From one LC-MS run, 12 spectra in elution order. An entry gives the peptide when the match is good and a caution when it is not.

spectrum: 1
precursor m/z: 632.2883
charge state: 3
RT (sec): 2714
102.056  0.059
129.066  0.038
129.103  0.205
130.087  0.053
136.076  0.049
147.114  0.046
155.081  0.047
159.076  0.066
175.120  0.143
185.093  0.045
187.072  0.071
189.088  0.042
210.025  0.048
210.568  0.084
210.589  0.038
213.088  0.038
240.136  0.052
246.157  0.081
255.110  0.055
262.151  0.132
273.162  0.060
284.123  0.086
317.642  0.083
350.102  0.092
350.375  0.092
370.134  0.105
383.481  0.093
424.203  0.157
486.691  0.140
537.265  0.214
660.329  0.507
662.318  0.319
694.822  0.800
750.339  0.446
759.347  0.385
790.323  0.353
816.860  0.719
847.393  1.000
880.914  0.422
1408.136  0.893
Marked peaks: 175.12 y_1, 262.15 y_2, 750.34 y_8, 847.39 y_9, 424.20 y_9++, 159.08 b_2, 240.14 b_3-H2O, 102.06 E immonium
Proposed sequence: TGVSSTEAENAPSSAAGDSR at M+1 (prob. 90%)
Chemical formula: C73H120N24O35
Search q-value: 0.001
Observed mass: 1893.843 Da (M+1 peak)
Order not fixed by the main ion series: T1-G2, V3-A11, S13-D18

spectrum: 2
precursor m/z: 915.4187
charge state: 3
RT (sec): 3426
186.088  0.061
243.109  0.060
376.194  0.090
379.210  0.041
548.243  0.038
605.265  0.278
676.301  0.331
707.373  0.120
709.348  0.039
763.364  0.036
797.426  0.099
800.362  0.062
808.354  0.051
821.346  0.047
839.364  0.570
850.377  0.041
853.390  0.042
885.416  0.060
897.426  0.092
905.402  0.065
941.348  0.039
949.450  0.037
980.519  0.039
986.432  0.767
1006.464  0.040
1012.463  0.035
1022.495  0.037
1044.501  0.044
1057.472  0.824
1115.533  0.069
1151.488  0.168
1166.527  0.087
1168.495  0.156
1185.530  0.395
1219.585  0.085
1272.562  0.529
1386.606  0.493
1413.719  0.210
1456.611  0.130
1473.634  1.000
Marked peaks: 376.19 y_3, 548.24 y_5, 605.27 y_6, 676.30 y_7, 839.36 y_8, 986.43 y_9, 1057.47 y_10, 1185.53 y_11, 1272.56 y_12, 1168.50 y_11-NH3, 1456.61 y_14-H2O, 897.43 b_8-H2O, 1012.46 b_9-NH3, 186.09 int NA, 243.11 int NAG
Proposed sequence: HFGGRGM[Oxidation]RNAGLSN[Deamidated]SQAFYAGGDNSR (prob. 50%); or HFGGRGM[Oxidation]RN[Deamidated]AGLSNSQAFYAGGDNSR (prob. 30%); or HFGGRGM[Oxidation]RNAGLSNSQAFYAGGDNSR at M+1 (prob. 5%)
Either deamidation, or the instrument picked a heavier isotope.
Taxon: Toxoplasma gondii
Observed mass: 2743.234 Da

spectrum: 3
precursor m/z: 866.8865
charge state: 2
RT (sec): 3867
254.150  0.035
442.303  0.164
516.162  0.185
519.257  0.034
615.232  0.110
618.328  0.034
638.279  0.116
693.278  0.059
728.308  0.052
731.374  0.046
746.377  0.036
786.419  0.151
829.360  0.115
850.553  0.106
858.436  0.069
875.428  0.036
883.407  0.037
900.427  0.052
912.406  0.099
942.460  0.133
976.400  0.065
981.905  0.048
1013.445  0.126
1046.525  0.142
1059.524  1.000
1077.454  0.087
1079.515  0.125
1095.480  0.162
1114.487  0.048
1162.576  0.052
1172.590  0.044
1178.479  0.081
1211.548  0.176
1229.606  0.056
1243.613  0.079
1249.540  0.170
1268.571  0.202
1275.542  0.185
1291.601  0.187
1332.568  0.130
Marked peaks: 519.26 y_4, 618.33 y_5, 786.42 y_7, 1059.52 y_10, 1243.61 y_12
Proposed sequence: EDDAGPSDSAPAVAWDK at M+2 (prob. 75%)
Observed mass: 1731.758 Da (M+2 peak)

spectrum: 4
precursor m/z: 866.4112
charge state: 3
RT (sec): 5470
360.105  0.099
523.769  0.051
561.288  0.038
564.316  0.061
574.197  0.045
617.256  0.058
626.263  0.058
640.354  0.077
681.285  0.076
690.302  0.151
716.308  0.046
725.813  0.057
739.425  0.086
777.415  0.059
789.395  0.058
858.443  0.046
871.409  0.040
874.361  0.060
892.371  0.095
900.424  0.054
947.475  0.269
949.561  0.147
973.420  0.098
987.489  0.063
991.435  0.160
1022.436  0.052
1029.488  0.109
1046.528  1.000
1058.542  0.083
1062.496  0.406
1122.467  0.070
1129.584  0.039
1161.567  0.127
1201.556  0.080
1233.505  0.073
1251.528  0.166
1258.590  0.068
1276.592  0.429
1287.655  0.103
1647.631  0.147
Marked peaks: 640.35 y_5, 739.43 y_6, 949.56 y_8, 1647.63 b_14
Proposed sequence: IEDC[Carbamidomethyl]GLRDDAEEEDPLVTHNIR at M+1 (prob. 60%)
Observed mass: 2596.212 Da (M+1 peak)

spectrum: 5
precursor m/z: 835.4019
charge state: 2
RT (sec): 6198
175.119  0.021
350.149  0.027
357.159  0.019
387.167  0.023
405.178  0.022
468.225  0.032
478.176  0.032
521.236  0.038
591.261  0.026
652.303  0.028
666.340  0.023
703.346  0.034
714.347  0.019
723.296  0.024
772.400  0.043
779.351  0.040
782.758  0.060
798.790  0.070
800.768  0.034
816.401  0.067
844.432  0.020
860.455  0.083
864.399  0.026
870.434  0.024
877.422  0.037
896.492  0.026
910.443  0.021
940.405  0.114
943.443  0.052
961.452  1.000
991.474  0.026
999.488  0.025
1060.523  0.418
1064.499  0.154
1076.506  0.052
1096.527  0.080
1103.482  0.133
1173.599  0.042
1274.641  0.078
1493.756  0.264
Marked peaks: 175.12 y_1, 864.40 y_8, 961.45 y_9, 1060.52 y_10, 1173.60 y_11, 1274.64 y_12, 1064.50 b_9, 943.44 y_9-H2O, 478.18 b_4-H2O, 591.26 b_5-H2O, 357.16 int VPC[Carbamidomethyl]
Proposed sequence: SFC[Carbamidomethyl]TIVPC[Carbamidomethyl]VASGTNR at M+1 (prob. 99%)
Chemical formula: C69H113N21O23S2
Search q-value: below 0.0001
Taxon: Toxoplasma gondii
Observed mass: 1668.789 Da (M+1 peak)
Order not fixed by the main ion series: S1-C3, C8-V9, A10-N14

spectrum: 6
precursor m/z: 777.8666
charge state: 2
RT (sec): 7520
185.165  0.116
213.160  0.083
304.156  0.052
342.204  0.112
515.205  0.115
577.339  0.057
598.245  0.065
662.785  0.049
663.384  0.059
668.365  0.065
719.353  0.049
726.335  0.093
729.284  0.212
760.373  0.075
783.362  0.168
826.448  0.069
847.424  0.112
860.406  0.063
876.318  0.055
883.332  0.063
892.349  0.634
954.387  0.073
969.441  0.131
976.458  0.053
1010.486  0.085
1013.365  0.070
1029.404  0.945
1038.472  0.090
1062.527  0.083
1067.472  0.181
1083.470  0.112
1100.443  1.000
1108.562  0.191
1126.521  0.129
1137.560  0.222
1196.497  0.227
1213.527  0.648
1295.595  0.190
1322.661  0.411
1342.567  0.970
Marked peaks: 598.25 y_6, 729.28 y_7, 892.35 y_8, 1029.40 y_9, 515.21 y_9++, 1100.44 y_10, 1213.53 y_11, 1342.57 y_12, 213.16 b_2, 342.20 b_3, 663.38 b_6, 826.45 b_7, 1196.50 y_11-NH3, 662.79 y_12-H2O++, 185.17 a_2
Proposed sequence: LVELAHYMSVQDGA with a sodium ion in place of a proton (+21.982 Da) (unlocalised) (prob. 90%)
Observed mass: 1553.719 Da

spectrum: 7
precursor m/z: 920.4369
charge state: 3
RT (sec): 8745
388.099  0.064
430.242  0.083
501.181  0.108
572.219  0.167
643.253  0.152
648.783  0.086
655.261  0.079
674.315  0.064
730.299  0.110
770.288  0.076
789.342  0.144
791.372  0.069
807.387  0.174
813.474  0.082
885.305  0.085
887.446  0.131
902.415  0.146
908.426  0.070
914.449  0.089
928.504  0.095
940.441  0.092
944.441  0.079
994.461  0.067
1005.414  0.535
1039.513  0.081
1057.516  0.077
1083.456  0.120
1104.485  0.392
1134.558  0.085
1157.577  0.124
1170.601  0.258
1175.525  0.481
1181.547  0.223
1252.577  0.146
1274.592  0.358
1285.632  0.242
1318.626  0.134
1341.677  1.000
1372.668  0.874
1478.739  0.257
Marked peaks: 430.24 y_4, 674.32 y_6, 789.34 y_7, 1005.41 y_9, 1104.49 y_10, 1175.53 y_11, 1274.59 y_12, 730.30 b_7, 940.44 b_9
Proposed sequence: VQEDSGNPLSESAAVVAVSEDEDASPR at M+1 (prob. 90%)
Chemical formula: C112H180N32O49
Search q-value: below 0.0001
Observed mass: 2758.289 Da (M+1 peak)
Order not fixed by the main ion series: V1-N7, P8-L9, S10-V15, S19-E20, E22-D23, A24-R27

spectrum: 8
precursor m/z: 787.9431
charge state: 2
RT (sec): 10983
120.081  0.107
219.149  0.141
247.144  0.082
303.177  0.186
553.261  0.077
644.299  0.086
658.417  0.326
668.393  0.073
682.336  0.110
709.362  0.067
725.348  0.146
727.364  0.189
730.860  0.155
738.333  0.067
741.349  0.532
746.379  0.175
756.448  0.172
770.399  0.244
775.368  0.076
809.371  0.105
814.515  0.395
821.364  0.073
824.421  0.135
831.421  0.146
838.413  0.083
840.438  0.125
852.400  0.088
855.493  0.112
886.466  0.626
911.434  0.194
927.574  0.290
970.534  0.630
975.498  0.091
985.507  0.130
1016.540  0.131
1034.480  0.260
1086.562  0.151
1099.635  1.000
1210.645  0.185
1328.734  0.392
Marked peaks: 658.42 y_6, 814.52 y_8, 927.57 y_9, 1099.64 y_11, 1328.73 y_13, 247.14 b_2, 1210.65 y_12-NH3, 219.15 a_2, 120.08 F immonium
Proposed sequence: FVTQGDLGVGEVLLK (prob. 75%)
Observed mass: 1573.872 Da

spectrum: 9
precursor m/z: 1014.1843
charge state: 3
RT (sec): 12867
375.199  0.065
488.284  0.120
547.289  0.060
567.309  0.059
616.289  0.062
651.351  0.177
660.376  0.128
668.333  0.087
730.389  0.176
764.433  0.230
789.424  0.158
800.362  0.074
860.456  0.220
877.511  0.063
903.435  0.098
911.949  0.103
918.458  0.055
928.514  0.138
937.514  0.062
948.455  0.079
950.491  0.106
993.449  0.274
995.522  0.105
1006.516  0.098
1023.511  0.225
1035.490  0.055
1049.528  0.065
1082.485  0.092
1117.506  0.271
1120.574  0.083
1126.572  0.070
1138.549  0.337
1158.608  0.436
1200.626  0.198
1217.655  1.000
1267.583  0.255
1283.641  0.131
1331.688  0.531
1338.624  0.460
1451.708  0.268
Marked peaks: 375.20 y_3, 488.28 y_4, 651.35 y_5, 764.43 y_6, 877.51 y_7, 1217.66 y_10, 1331.69 y_11, 730.39 y_12++, 547.29 b_5, 660.38 b_6, 789.42 b_7, 860.46 b_8, 1023.51 b_9, 1138.55 b_10, 1267.58 b_11, 1338.62 b_12, 1451.71 b_13, 911.95 b_16++, 1200.63 y_10-NH3, 903.44 b_16-NH3++, 995.52 a_9
Proposed sequence: KFEAALEAYDEAIEKNPNEILYLNNK at M+1 (prob. 99%)
Chemical formula: C137H211N33O45
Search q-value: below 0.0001
Taxon: Toxoplasma gondii
Observed mass: 3039.531 Da (M+1 peak)
Order not fixed by the main ion series: K1-A5, P17-E19, N24-K26

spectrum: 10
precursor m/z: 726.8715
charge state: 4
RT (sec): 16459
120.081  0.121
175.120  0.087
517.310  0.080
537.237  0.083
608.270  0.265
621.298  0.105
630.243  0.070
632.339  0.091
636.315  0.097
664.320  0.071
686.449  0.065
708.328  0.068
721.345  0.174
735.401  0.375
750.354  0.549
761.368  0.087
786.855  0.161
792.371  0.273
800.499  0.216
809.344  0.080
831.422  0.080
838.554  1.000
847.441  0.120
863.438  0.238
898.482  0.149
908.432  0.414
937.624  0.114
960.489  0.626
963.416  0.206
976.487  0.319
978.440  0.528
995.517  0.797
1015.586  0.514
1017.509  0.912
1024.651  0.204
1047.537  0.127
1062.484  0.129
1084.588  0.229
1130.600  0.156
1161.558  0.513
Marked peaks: 175.12 y_1, 517.31 y_4, 632.34 y_5, 792.37 y_6, 978.44 y_8, 630.24 b_5, 963.42 b_8, 1062.48 b_9, 1161.56 b_10, 863.44 y_15-NH3++, 1047.54 b_19-H2O++, 120.08 F immonium
Proposed sequence: C[Carbamidomethyl]QHGFLGYVVKPLIAELGEC[Carbamidomethyl]DTLQR at M+1 (prob. 90%)
Chemical formula: C128H203N35O38S2
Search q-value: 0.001
Taxon: Toxoplasma gondii
Observed mass: 2903.457 Da (M+1 peak)
Order not fixed by the main ion series: C1-F5, L6-Y8, K11-L17, G18-E19, T22-Q24

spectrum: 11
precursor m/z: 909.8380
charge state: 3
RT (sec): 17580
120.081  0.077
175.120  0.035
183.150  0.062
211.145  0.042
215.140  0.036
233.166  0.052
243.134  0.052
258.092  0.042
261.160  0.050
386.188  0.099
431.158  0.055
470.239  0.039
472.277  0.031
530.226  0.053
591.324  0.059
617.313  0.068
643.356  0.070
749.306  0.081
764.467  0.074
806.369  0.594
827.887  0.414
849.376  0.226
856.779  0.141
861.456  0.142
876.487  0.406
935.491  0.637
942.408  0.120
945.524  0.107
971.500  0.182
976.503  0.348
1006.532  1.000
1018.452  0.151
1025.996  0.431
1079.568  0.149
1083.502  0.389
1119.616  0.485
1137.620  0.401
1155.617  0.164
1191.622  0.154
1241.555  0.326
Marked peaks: 472.28 y_4, 1006.53 y_9, 1119.62 y_10, 1137.62 y_20++, 243.13 b_2, 215.14 a_2, 386.19 int PC[Carbamidomethyl]K, 120.08 F immonium
Proposed sequence: LEPLPC[Carbamidomethyl]KPILFDLALASYGRPDLK at M+1 (prob. 90%)
Chemical formula: C127H204N30O34S
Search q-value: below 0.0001
Taxon: Toxoplasma gondii
Observed mass: 2726.492 Da (M+1 peak)
Order not fixed by the main ion series: L1-E2, P3-L4, P5-A14, A16-R20, P21-K24

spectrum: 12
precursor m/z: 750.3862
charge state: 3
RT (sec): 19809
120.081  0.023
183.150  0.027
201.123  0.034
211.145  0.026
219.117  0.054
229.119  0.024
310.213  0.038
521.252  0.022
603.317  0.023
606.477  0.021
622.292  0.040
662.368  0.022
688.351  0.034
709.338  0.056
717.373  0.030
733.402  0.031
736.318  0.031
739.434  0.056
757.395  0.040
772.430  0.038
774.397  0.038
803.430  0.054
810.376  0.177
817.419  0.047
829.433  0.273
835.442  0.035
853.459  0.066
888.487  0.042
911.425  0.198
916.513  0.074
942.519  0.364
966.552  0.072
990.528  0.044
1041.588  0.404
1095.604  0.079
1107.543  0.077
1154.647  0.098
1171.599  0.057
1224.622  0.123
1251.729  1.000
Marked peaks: 521.25 y_4, 622.29 y_5, 709.34 y_6, 810.38 y_7, 911.43 y_8, 853.46 b_8, 966.55 b_9, 1095.60 b_10, 1224.62 b_11, 835.44 b_8-H2O, 603.32 int PSFASL, 120.08 F immonium
Proposed sequence: LHPSFASLLEELTTSTVC[Carbamidomethyl]SR at M+1 (prob. 90%)
Chemical formula: C97H158N26O33S
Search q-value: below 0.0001
Taxon: Toxoplasma gondii
Observed mass: 2248.137 Da (M+1 peak)
Order not fixed by the main ion series: L1-L8, V17-R20

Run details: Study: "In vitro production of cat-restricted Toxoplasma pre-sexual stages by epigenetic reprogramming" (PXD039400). Species listed for the study: Homo sapiens and Toxoplasma gondii RH. The study tests whether the transcription factors AP2XII-1 and AP2XI-2 repress merozoite genes in Toxoplasma tachyzoites. Human fibroblasts were infected with an RH strain in which both factors carry auxin-inducible degrons. The cells were treated with indole-3-acetic acid for 24, 32 or 48 h or mock-treated, and whole-proteome changes were measured in three biological replicates per condition. Digestion was done with trypsin. Source instrument: Q Exactive HF.